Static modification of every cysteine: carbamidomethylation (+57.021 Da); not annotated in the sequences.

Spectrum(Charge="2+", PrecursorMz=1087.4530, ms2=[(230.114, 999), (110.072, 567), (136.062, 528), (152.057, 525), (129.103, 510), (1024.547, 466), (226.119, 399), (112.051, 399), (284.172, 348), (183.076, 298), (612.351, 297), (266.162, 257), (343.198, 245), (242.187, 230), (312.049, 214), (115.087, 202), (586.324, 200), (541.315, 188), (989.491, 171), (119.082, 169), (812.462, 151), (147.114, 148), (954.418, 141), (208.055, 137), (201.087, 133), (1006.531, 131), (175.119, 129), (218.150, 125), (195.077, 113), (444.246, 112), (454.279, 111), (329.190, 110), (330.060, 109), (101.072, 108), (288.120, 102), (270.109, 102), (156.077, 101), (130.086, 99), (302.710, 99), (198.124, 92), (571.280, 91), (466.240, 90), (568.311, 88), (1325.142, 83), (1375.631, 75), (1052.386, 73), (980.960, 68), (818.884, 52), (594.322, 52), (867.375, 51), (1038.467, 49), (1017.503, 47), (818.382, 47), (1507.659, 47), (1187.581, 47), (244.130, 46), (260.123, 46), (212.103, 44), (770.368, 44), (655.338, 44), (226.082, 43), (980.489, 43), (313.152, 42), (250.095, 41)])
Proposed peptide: TQIKDS(+79.97)DS(+79.97)DPDTVASGLHK
Conf.: 0.99
Mods: phosphorylation on S6 and phosphorylation on S8
Chemical formula: C83H138N24O40P2
Theoretical neutral mass: 2172.8977 Da
Mass error: -2.9 ppm
Share of listed intensity explained: 48%
Bond coverage: 10 of 18
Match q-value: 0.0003
Source protein: Acetyl-coenzyme A transporter 1 (NCU09101, Q7SFP9)
Organism: Neurospora crassa
Residues whose order the peaks leave open: T1-Q2, K4-D5, S6-D9, P10-D11, T12-V13, G16-L17
Peak annotations: Q immonium (101.072), H immonium (110.072), y1-H2O+ (129.103), y1-NH3+ (130.086), y1+ (147.114), b2-H2O+ (212.103), b2+ (230.114), y2-H2O+ (266.162), y2+ (284.172), b3+ (343.198), y4+ (454.279), y5+ (541.315), b5-H2O+ (568.311), b5+ (586.324), y6+ (612.351), b6-H3PO4+ (655.338), b7-H3PO4+ (770.368), y8+ (812.462), y16-H3PO4++ (867.375), y10-H2O+ (1006.531), y10+ (1024.547), p-H3PO4++ (1038.467), b9-H3PO4+ (1052.386)

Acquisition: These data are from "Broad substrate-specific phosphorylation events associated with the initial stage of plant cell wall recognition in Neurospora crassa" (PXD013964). The origin of the sample is Neurospora crassa. The protease used was trypsin. The mass spectrometer was Q Exactive.